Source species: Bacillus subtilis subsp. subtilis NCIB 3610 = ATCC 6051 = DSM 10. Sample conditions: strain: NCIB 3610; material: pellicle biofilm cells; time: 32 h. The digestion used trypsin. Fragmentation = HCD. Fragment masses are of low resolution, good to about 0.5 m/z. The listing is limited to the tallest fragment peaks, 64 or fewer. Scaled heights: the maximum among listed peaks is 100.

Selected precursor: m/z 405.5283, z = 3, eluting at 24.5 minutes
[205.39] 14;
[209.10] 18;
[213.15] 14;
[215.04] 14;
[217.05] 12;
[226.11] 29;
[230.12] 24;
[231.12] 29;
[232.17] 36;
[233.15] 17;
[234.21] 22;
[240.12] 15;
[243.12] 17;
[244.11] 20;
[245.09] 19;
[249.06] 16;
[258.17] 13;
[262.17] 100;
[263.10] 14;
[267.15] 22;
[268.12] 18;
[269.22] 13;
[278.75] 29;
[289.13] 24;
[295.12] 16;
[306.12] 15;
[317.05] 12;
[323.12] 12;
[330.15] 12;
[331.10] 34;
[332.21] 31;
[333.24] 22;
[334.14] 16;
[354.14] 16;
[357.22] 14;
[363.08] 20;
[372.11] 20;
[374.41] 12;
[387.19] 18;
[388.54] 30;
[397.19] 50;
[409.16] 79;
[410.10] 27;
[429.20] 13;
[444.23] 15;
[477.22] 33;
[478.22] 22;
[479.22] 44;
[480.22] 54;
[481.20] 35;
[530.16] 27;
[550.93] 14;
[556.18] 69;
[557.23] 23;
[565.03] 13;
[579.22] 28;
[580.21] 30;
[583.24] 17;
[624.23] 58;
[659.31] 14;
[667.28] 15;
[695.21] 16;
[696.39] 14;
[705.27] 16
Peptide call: NKETGEFFDK (0.99)
Monoisotopic mass: 1213.5615 Da
Bond coverage: 7 of 9
Protein's organism: Bacillus subtilis
Order not fixed by the main ion series: T4-G5, D9-K10
Fragment assignments: 243.12 is b2 | 262.17 is y2 | 330.15 is b6++ | 354.14 is b3-H2O | 372.11 is b3 | 409.16 is y3 | 410.10 is y3 M+1 | 477.22 is b8++ | 530.16 is b5 | 550.93 is y9++ | 556.18 is y4 | 557.23 is y4 M+1 | 659.31 is b6